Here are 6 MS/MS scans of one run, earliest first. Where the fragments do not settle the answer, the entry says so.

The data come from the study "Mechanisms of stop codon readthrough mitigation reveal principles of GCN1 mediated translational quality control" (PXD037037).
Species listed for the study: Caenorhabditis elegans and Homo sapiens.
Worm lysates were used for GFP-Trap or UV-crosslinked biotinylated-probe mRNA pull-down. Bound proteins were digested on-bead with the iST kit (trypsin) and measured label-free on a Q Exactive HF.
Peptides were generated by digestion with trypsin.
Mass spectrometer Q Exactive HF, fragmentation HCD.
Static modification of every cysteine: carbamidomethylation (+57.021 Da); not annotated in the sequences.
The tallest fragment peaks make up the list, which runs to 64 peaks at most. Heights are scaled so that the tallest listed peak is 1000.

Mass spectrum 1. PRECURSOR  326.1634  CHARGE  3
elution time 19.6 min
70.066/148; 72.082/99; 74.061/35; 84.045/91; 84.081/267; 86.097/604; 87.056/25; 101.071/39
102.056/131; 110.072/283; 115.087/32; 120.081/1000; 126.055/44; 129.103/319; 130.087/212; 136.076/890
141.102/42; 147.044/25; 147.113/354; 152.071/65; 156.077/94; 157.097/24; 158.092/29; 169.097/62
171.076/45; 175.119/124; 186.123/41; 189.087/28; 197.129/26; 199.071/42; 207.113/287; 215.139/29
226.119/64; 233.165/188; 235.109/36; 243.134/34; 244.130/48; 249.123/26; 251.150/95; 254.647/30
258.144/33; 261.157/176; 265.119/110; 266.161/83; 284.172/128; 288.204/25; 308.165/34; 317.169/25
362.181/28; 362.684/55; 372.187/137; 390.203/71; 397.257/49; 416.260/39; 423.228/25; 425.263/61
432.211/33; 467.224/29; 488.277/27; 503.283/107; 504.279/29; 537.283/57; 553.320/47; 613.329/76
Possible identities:
1) AYESELHK | 95%
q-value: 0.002
Species: Caenorhabditis elegans
Fragment annotation:
70.066/148 ?; 72.082/99 ?; 74.061/35 y1++; 84.045/91 imm(E-H2O); 84.081/267 imm(K-NH3); 86.097/604 imm(L/I); 87.056/25 ?; 101.071/39 ?
102.056/131 imm(E); 110.072/283 imm(H); 115.087/32 ?; 120.081/1000 ?; 126.055/44 ?; 129.103/319 y1-H2O; 130.087/212 y1-NH3; 136.076/890 imm(Y)
141.102/42 ?; 147.044/25 ?; 147.113/354 y1; 152.071/65 ?; 156.077/94 ?; 157.097/24 ?; 158.092/29 ?; 169.097/62 ?
171.076/45 ?; 175.119/124 ?; 186.123/41 ?; 189.087/28 ?; 197.129/26 ?; 199.071/42 ?; 207.113/287 a2; 215.139/29 internal-EL-CO
226.119/64 ?; 233.165/188 ?; 235.109/36 b2; 243.134/34 internal-EL; 244.130/48 ?; 249.123/26 ?; 251.150/95 internal-LH; 254.647/30 y4-H2O++
258.144/33 ?; 261.157/176 ?; 265.119/110 ?; 266.161/83 y2-H2O; 284.172/128 y2; 288.204/25 ?; 308.165/34 ?; 317.169/25 ?
362.181/28 ?; 362.684/55 y6-H2O++; 372.187/137 ?; 390.203/71 ?; 397.257/49 y3; 416.260/39 ?; 423.228/25 ?; 425.263/61 ?
432.211/33 ?; 467.224/29 internal-SELH; 488.277/27 ?; 503.283/107 ?; 504.279/29 ?; 537.283/57 ?; 553.320/47 ?; 613.329/76 y5

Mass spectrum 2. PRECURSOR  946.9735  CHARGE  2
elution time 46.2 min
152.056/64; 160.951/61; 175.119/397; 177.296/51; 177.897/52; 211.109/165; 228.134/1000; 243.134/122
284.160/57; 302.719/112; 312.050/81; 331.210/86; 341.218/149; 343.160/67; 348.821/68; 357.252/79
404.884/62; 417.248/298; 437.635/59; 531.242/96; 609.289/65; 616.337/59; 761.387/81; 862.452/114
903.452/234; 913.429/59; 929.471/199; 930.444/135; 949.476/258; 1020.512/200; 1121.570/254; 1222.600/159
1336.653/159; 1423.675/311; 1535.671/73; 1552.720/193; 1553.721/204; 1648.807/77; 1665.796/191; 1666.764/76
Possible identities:
1) VQIESNTTASTTQNSGVR | 99%
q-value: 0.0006
Species: Caenorhabditis elegans
Fragment annotation:
152.056/64 ?; 160.951/61 ?; 175.119/397 y1; 177.296/51 ?; 177.897/52 ?; 211.109/165 b2-NH3; 228.134/1000 b2; 243.134/122 internal-IE
284.160/57 ?; 302.719/112 ?; 312.050/81 ?; 331.210/86 y3; 341.218/149 b3; 343.160/67 ?; 348.821/68 ?; 357.252/79 ?
404.884/62 ?; 417.248/298 ?; 437.635/59 ?; 531.242/96 ?; 609.289/65 ?; 616.337/59 ?; 761.387/81 y7; 862.452/114 y8
903.452/234 ?; 913.429/59 ?; 929.471/199 ?; 930.444/135 ?; 949.476/258 y9; 1020.512/200 y10; 1121.570/254 y11; 1222.600/159 y12
1336.653/159 y13; 1423.675/311 y14; 1535.671/73 y15-NH3; 1552.720/193 y15; 1553.721/204 y15 iso1; 1648.807/77 y16-NH3; 1665.796/191 y16; 1666.764/76 ?

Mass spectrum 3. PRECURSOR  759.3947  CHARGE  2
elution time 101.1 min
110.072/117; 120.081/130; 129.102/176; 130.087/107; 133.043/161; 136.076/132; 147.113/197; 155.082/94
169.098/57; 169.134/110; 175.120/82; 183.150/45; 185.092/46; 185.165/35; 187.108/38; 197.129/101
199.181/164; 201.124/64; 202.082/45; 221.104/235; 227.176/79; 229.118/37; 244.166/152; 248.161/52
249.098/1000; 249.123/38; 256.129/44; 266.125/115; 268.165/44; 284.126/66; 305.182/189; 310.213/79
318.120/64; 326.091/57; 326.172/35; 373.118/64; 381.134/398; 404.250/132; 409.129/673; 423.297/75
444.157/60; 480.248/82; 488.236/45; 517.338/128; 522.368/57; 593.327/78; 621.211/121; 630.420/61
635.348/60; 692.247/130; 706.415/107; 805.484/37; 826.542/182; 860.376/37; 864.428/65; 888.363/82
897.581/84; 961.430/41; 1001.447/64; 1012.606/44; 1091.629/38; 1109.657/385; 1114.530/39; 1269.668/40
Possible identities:
1) (pyro)-QHCPDAPVILVGTK | 99%
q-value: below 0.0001
Species: Caenorhabditis elegans
Fragment annotation:
110.072/117 imm(H); 120.081/130 ?; 129.102/176 y1-H2O; 130.087/107 y1-NH3; 133.043/161 imm(C(cam)); 136.076/132 ?; 147.113/197 y1; 155.082/94 ?
169.098/57 internal-AP; 169.134/110 internal-PV-CO; 175.120/82 ?; 183.150/45 ?; 185.092/46 ?; 185.165/35 ?; 187.108/38 ?; 197.129/101 internal-PV
199.181/164 internal-IL-CO; 201.124/64 ?; 202.082/45 ?; 221.104/235 a2; 227.176/79 internal-IL; 229.118/37 ?; 244.166/152 ?; 248.161/52 y2
249.098/1000 b2; 249.123/38 ?; 256.129/44 ?; 266.125/115 ?; 268.165/44 internal-APV; 284.126/66 internal-PDA; 305.182/189 y3; 310.213/79 internal-PVI
318.120/64 ?; 326.091/57 ?; 326.172/35 ?; 373.118/64 internal-CPD; 381.134/398 a3; 404.250/132 y4; 409.129/673 b3; 423.297/75 internal-PVIL
444.157/60 internal-CPDA; 480.248/82 internal-PDAPV; 488.236/45 ?; 517.338/128 y5; 522.368/57 internal-PVILV; 593.327/78 internal-PDAPVI; 621.211/121 b5; 630.420/61 y6
635.348/60 y12++; 692.247/130 b6; 706.415/107 ?; 805.484/37 ?; 826.542/182 y8; 860.376/37 a8; 864.428/65 ?; 888.363/82 b8
897.581/84 y9; 961.430/41 ?; 1001.447/64 b9; 1012.606/44 y10; 1091.629/38 ?; 1109.657/385 y11; 1114.530/39 b10; 1269.668/40 ?

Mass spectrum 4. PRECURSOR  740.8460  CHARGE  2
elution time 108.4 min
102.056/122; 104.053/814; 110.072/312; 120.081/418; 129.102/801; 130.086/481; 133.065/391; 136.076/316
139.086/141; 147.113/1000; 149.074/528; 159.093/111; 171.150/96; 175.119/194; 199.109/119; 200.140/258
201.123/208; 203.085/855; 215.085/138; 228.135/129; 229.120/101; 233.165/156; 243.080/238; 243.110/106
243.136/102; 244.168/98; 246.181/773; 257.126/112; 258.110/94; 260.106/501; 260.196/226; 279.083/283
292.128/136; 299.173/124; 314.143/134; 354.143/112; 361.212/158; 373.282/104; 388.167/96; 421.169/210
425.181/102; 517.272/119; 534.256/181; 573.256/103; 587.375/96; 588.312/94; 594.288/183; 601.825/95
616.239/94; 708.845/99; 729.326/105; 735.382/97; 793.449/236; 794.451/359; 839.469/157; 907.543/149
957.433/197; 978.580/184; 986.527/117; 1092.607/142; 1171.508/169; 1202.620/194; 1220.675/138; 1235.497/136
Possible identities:
1) M(ox)MSEFHDLLDVK | 70%
2) MM(ox)SEFHDLLDVK | 30%
Species: Caenorhabditis elegans
Fragment annotation, taking the likeliest candidate:
102.056/122 imm(E); 104.053/814 imm(M); 110.072/312 imm(H); 120.081/418 imm(F); 129.102/801 y1-H2O; 130.086/481 y1-NH3; 133.065/391 ?; 136.076/316 ?
139.086/141 ?; 147.113/1000 y1; 149.074/528 ?; 159.093/111 ?; 171.150/96 ?; 175.119/194 ?; 199.109/119 ?; 200.140/258 ?
201.123/208 ?; 203.085/855 ?; 215.085/138 b2-CH4SO; 228.135/129 ?; 229.120/101 ?; 233.165/156 ?; 243.080/238 ?; 243.110/106 ?
243.136/102 ?; 244.168/98 ?; 246.181/773 y2; 257.126/112 ?; 258.110/94 ?; 260.106/501 ?; 260.196/226 ?; 279.083/283 b2
292.128/136 ?; 299.173/124 ?; 314.143/134 ?; 354.143/112 ?; 361.212/158 y3; 373.282/104 ?; 388.167/96 ?; 421.169/210 ?
425.181/102 ?; 517.272/119 ?; 534.256/181 ?; 573.256/103 ?; 587.375/96 y5; 588.312/94 ?; 594.288/183 ?; 601.825/95 ?
616.239/94 ?; 708.845/99 parent-CH4SO++; 729.326/105 ?; 735.382/97 ?; 793.449/236 ?; 794.451/359 ?; 839.469/157 y7; 907.543/149 ?
957.433/197 ?; 978.580/184 ?; 986.527/117 y8; 1092.607/142 ?; 1171.508/169 b10-CH4SO; 1202.620/194 y10; 1220.675/138 ?; 1235.497/136 b10

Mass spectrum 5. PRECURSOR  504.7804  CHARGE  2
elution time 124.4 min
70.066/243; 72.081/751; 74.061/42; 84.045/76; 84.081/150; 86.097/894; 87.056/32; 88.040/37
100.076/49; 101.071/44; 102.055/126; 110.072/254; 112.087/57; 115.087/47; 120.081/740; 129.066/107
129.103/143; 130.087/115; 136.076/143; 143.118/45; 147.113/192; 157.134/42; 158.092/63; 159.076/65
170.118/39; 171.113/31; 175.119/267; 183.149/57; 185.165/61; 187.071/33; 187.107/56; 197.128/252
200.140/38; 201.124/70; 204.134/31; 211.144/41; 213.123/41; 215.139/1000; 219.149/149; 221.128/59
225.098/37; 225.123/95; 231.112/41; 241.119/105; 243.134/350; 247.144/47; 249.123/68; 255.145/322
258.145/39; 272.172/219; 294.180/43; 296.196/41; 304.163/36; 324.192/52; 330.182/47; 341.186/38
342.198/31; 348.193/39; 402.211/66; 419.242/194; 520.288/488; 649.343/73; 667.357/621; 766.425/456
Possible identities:
1) EIVFTFPR | 99%
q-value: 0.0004
Species: Caenorhabditis elegans
Fragment annotation:
70.066/243 imm(P); 72.081/751 imm(V); 74.061/42 imm(T); 84.045/76 imm(E-H2O); 84.081/150 ?; 86.097/894 imm(L/I); 87.056/32 ?; 88.040/37 ?
100.076/49 ?; 101.071/44 ?; 102.055/126 a1; 110.072/254 ?; 112.087/57 imm(R-NH3); 115.087/47 ?; 120.081/740 imm(F); 129.066/107 ?
129.103/143 ?; 130.087/115 ?; 136.076/143 ?; 143.118/45 ?; 147.113/192 ?; 157.134/42 ?; 158.092/63 y1-NH3; 159.076/65 ?
170.118/39 ?; 171.113/31 ?; 175.119/267 y1; 183.149/57 ?; 185.165/61 ?; 187.071/33 ?; 187.107/56 ?; 197.128/252 ?
200.140/38 ?; 201.124/70 ?; 204.134/31 ?; 211.144/41 ?; 213.123/41 ?; 215.139/1000 a2; 219.149/149 internal-VF-CO; 221.128/59 internal-FT-CO
225.098/37 ?; 225.123/95 b2-H2O; 231.112/41 internal-FT-H2O; 241.119/105 ?; 243.134/350 b2; 247.144/47 internal-VF; 249.123/68 internal-FT; 255.145/322 y2-NH3
258.145/39 ?; 272.172/219 y2; 294.180/43 ?; 296.196/41 ?; 304.163/36 ?; 324.192/52 b3-H2O; 330.182/47 internal-VFT-H2O; 341.186/38 ?
342.198/31 ?; 348.193/39 internal-VFT; 402.211/66 y3-NH3; 419.242/194 y3; 520.288/488 y4; 649.343/73 y5-H2O; 667.357/621 y5; 766.425/456 y6

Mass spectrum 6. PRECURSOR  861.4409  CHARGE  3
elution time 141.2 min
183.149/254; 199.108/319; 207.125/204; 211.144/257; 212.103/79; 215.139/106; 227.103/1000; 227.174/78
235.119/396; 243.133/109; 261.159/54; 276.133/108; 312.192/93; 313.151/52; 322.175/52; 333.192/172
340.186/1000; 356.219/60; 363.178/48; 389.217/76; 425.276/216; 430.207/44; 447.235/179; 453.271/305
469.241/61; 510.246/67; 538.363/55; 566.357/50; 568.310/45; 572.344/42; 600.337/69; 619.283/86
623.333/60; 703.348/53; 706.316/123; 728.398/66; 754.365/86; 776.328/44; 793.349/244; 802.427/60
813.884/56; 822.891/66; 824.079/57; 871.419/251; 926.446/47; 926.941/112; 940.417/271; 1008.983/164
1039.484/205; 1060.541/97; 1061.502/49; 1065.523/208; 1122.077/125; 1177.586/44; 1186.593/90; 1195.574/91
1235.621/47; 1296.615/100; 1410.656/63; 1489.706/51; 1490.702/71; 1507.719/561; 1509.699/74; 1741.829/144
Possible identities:
1) LPEILFQPHPNTGVVFSSGDNWK | 99%
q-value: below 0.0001
Species: Caenorhabditis elegans
Fragment annotation:
183.149/254 a2; 199.108/319 internal-PE-CO; 207.125/204 internal-PH-CO; 211.144/257 b2; 212.103/79 internal-PN; 215.139/106 internal-EI-CO; 227.103/1000 internal-PE; 227.174/78 internal-IL
235.119/396 internal-PH; 243.133/109 internal-EI; 261.159/54 internal-LF; 276.133/108 internal-FQ; 312.192/93 a3; 313.151/52 internal-PNT; 322.175/52 b3-H2O; 333.192/172 y2
340.186/1000 b3; 356.219/60 internal-EIL; 363.178/48 internal-QPH; 389.217/76 internal-LFQ; 425.276/216 a4; 430.207/44 y3-NH3; 447.235/179 y3; 453.271/305 b4
469.241/61 internal-PNTGV; 510.246/67 internal-FQPH; 538.363/55 a5; 566.357/50 b5; 568.310/45 internal-PNTGVV; 572.344/42 ?; 600.337/69 internal-PEILF; 619.283/86 y5
623.333/60 ?; 703.348/53 ?; 706.316/123 y6; 728.398/66 internal-PEILFQ; 754.365/86 y14++; 776.328/44 y7-NH3; 793.349/244 y7; 802.427/60 ?
813.884/56 y15-H2O++; 822.891/66 y15++; 824.079/57 ?; 871.419/251 y16++; 926.446/47 y17-H2O++; 926.941/112 y17-NH3++; 940.417/271 y8; 1008.983/164 y18++
1039.484/205 y9; 1060.541/97 ?; 1061.502/49 ?; 1065.523/208 y19++; 1122.077/125 ?; 1177.586/44 ?; 1186.593/90 y21++; 1195.574/91 y11
1235.621/47 ?; 1296.615/100 y12; 1410.656/63 y13; 1489.706/51 y14-H2O; 1490.702/71 y14-NH3; 1507.719/561 y14; 1509.699/74 ?; 1741.829/144 y16